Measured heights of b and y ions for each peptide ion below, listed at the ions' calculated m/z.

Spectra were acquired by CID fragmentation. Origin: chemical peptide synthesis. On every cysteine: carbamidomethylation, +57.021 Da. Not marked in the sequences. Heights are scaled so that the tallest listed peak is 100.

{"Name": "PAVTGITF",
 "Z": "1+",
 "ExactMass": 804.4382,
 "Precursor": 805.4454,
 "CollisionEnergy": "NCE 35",
 "masses": [539.3188, 640.3665, 426.2347, 538.2871, 369.2133, 268.1656, 637.3555, 267.1339, 380.2180, 437.2395],
 "heights": [100, 52, 37, 17, 12, 10, 8, 5, 2, 2],
 "assignment": ["b6", "b7", "b5", "y5", "b4", "b3", "y6", "y2", "y3", "y4"]}

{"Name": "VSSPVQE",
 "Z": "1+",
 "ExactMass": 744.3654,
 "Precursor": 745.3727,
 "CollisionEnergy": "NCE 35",
 "masses": [472.2402, 559.2722, 598.3195, 276.1190, 470.2609, 646.3043, 371.1925, 375.1874],
 "heights": [100, 53, 29, 16, 10, 4, 3, 3],
 "assignment": ["y4", "y5", "b6", "y2", "b5", "y6", "b4", "y3"]}

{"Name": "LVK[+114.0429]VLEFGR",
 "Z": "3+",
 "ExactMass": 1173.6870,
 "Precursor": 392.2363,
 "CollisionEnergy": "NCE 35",
 "masses": [379.2088, 481.7745, 508.2514, 334.2287, 311.1714, 232.1404, 213.1598, 554.3660, 472.2842, 531.3087, 190.1080, 667.4501, 455.2976, 621.3355, 277.6867, 398.7500, 796.4927, 254.6293, 175.1190, 360.7056, 228.1525],
 "heights": [100, 100, 93, 65, 47, 32, 29, 27, 23, 18, 14, 14, 13, 13, 11, 8, 7, 5, 4, 4, 2],
 "assignment": ["y3", "y7(2+)", "y4", "b5(2+)", "y5(2+)", "y2", "b2", "b4", "b7(2+)", "y8(2+)", "y3(2+)", "b5", "b3", "y5", "b4(2+)", "b6(2+)", "b6", "y4(2+)", "y1", "y6(2+)", "b3(2+)"]}

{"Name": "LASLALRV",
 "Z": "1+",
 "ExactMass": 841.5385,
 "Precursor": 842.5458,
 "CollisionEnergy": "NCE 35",
 "masses": [725.4669, 456.2816, 385.2445, 272.1605, 569.3657, 458.3085, 571.3926, 387.2714, 729.4617, 274.1874, 658.4246],
 "heights": [100, 22, 12, 10, 9, 6, 6, 3, 3, 2, 2],
 "assignment": ["b7", "b5", "b4", "b3", "b6", "y4", "y5", "y3", "y7", "y2", "y6"]}

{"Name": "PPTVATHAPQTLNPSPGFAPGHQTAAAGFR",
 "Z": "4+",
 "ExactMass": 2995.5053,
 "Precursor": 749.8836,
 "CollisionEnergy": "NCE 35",
 "masses": [834.9157, 664.8515, 891.9371, 741.3749, 742.8733, 775.4097, 556.7834, 1112.5596, 726.0360, 786.3893, 942.9838, 551.2880, 704.3726, 826.0838, 495.5846, 607.8300, 665.8362, 693.3679, 694.3469, 592.3202, 666.3378, 934.8072, 500.7642, 713.3779, 948.4792, 967.1581, 999.0031, 1111.5587, 521.2831, 567.3137, 821.4265, 1214.6528, 479.7463, 594.9605, 765.0540, 802.4047, 844.4228, 868.1018, 958.4854, 1015.5068, 1215.6067, 1328.6957, 352.6899, 379.2088, 388.2085, 450.2459, 463.2337, 524.5953, 632.6552, 709.0240, 901.1246, 907.4652, 941.4718, 1000.5211, 1088.5503, 1101.5687, 1183.5967, 395.2289, 411.2169, 444.2266, 466.2660, 508.2570, 805.4203, 833.9310, 849.7628, 1020.0209, 1484.7394],
 "heights": [100, 63, 43, 41, 34, 22, 18, 14, 11, 11, 10, 9, 9, 9, 8, 8, 8, 8, 8, 7, 7, 7, 6, 6, 6, 6, 6, 5, 4, 4, 4, 4, 3, 3, 3, 3, 3, 3, 3, 3, 3, 3, 2, 2, 2, 2, 2, 2, 2, 2, 2, 2, 2, 2, 2, 2, 2, 1, 1, 1, 1, 1, 1, 1, 1, 1, 1],
 "assignment": ["y17(2+)", "b13(2+)", "y18(2+)", "y22(3+)", "y15(2+)", "b8", "y11(2+)", "y11", "b22(3+)", "y16(2+)", "b19(2+)", "b11(2+)", "b7", "b25(3+)", "y15(3+)", "b12(2+)", "y13(2+)", "y7", "y14(2+)", "y6", "y20(3+)", "y28(3+)", "b10(2+)", "b14(2+)", "y19(2+)", "y29(3+)", "y20(2+)", "y22(2+)", "y5", "b6", "y8", "b12", "y9(2+)", "y18(3+)", "y23(3+)", "b24(3+)", "y25(3+)", "y26(3+)", "y9", "y10", "y24(2+)", "b13", "b7(2+)", "y3", "b8(2+)", "y4", "y14(3+)", "y16(3+)", "y19(3+)", "y21(3+)", "y27(3+)", "b18(2+)", "b29(3+)", "b10", "b22(2+)", "b11", "y12", "b4", "y8(2+)", "y13(3+)", "b5", "y10(2+)", "b16(2+)", "b17(2+)", "b26(3+)", "b21(2+)", "y15"]}

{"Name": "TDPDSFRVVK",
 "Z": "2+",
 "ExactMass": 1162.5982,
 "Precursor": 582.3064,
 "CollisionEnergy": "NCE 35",
 "masses": [474.2691, 368.2292, 735.4512, 947.5309, 1017.5000, 509.2536, 531.7825, 918.4316],
 "heights": [100, 3, 3, 3, 2, 1, 1, 1],
 "assignment": ["y8(2+)", "y6(2+)", "y6", "y8", "b9", "b9(2+)", "y9(2+)", "b8"]}

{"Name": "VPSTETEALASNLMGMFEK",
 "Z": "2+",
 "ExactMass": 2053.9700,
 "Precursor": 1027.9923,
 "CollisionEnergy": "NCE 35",
 "masses": [1127.5223, 1056.4852, 969.4532, 999.4993, 1240.6064, 1311.6436, 611.2858, 742.3262, 928.4622, 978.4581, 815.3781, 1541.7339, 1440.6862, 423.2238, 1444.6989, 385.2082, 855.4103, 744.3410, 1313.6583, 1632.7607, 1858.8561, 514.2507, 554.2643, 929.9317, 1200.5742, 1908.8718, 615.2985, 835.8918, 886.4157, 1086.5314, 771.3705, 1501.7203, 1670.7764, 656.3254, 1771.8241, 564.2648, 620.8069, 720.8467, 1779.8292, 528.7463],
 "heights": [100, 90, 64, 62, 58, 52, 42, 32, 29, 29, 23, 22, 20, 19, 19, 17, 17, 16, 16, 14, 12, 10, 10, 10, 9, 9, 7, 7, 7, 7, 6, 6, 6, 4, 4, 3, 3, 3, 3, 1],
 "assignment": ["y10", "y9", "y8", "b10", "y11", "y12", "y5", "y6", "b9", "y18(2+)", "b8", "y14", "y13", "y3", "b14", "b4", "y7", "b7", "b13", "b16", "y17", "b5", "y4", "y17(2+)", "b12", "b18", "b6", "y15(2+)", "y16(2+)", "b11", "y14(2+)", "b15", "y15", "y12(2+)", "y16", "y10(2+)", "y11(2+)", "y13(2+)", "b17", "y9(2+)"]}